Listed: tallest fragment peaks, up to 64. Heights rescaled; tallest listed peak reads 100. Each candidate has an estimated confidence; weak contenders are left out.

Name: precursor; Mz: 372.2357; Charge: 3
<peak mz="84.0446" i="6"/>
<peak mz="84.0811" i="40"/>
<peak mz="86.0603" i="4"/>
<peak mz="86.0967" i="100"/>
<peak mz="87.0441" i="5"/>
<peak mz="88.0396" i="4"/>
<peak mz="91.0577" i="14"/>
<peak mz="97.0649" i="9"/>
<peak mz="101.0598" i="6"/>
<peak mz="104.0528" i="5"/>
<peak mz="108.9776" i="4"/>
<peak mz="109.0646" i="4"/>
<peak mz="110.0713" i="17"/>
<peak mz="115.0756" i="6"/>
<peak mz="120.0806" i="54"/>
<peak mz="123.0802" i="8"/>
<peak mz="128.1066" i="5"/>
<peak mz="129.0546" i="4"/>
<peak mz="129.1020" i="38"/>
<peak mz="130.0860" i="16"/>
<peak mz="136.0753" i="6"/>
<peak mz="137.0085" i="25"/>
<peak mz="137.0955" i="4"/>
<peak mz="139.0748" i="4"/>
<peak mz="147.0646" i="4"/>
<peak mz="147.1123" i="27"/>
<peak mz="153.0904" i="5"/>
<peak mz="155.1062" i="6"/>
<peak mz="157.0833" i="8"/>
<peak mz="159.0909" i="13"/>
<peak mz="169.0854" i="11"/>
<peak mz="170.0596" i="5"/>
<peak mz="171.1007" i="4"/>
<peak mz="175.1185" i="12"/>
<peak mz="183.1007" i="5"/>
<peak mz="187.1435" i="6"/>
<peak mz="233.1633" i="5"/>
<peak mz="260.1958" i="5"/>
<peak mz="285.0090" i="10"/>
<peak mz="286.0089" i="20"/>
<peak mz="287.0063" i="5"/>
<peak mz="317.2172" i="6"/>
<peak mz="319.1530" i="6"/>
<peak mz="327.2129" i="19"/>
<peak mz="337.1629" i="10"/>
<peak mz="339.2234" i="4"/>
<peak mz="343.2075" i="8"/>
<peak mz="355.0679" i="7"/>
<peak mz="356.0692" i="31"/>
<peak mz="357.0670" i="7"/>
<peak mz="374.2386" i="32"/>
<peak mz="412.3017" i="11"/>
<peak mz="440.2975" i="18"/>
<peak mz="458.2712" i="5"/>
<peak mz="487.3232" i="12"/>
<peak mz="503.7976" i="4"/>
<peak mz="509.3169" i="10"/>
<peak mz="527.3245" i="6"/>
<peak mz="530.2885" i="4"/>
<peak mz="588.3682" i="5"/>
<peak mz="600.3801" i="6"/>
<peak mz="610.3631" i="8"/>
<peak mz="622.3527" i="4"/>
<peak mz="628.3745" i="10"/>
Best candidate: RLGLSTLGGLK
How sure: confident, 99%
Chemical formula: C49H91N15O14 | Calculated mass: 1113.6870 Da | Share of listed intensity explained: 49% | Bonds covered: 8 of 10 | Precursor neutral mass: 1113.685 Da
Fragment assignments: {"imm(K-NH3)": 84.0811, "imm(L/I)": 86.0967, "y1-H2O": 129.1020, "y1-NH3": 130.0860, "y1": 147.1123, "b3-H2O²⁺": 155.1062, "y2": 260.1958, "y3": 317.2172, "b3": 327.2129, "y4": 374.2386, "a4": 412.3017, "b4": 440.2975, "y5": 487.3232, "b5-H2O": 509.3169, "b5": 527.3245, "y6": 588.3682, "a6": 600.3801, "b6-H2O": 610.3631, "b6": 628.3745}

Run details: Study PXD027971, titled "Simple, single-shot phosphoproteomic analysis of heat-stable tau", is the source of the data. Organisms in this study: Macaca mulatta and Rattus norvegicus. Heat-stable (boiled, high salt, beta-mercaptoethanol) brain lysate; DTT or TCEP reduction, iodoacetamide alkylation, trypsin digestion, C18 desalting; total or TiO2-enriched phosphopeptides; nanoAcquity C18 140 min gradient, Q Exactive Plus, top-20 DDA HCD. Sample details: material: dorsolateral prefrontal cortex; time: 25.3 years of age; age group: aged; extract: heat-stable fraction, total lysate (unenriched). Digestion was done with trypsin.